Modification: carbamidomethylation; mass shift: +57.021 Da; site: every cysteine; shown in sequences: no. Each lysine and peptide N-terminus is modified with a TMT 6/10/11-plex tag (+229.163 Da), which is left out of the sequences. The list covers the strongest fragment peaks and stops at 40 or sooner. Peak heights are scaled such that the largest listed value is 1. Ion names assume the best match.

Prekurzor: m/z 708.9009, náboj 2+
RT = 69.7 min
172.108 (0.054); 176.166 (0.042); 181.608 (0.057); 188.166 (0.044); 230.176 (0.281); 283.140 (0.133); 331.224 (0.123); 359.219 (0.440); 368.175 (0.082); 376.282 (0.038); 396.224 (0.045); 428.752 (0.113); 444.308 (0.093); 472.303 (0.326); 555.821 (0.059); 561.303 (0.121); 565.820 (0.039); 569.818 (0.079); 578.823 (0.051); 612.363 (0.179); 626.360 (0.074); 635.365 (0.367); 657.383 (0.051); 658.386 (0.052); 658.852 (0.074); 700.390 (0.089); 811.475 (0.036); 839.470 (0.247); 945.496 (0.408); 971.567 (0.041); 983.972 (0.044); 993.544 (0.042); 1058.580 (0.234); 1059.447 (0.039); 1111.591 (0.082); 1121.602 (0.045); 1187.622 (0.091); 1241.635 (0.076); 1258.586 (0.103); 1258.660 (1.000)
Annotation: 283.140 = int. PGQ, 331.224 = a1, 359.219 = b1, 396.224 = int. PGQL, 428.752 = b5++, 444.308 = a2, 472.303 = b2, 561.303 = y5, 569.818 = b8++, 626.360 = b9++, 700.390 = b4, 839.470 = b5-NH3, 945.496 = y8, 993.544 = b7-NH3, 1058.580 = y9, 1121.602 = b8-NH3
Interpretation: EIPMRPGQLF, probability 99%
Formula: C62[13C]4H106N15[15N]O16S
Monoisotopic mass: 1415.7798 Da
Bonds covered: 6 of 9
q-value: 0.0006
Measured neutral mass: 1415.787 Da

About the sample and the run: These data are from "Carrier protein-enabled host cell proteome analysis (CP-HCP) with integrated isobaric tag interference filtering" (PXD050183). The sample is from Escherichia coli. Sample conditions: strain: DH5-alpha; material: cell lysate digest; medium: LB broth. Cleaved with trypsin. The spectra come from Orbitrap Fusion, and fragmentation was by HCD.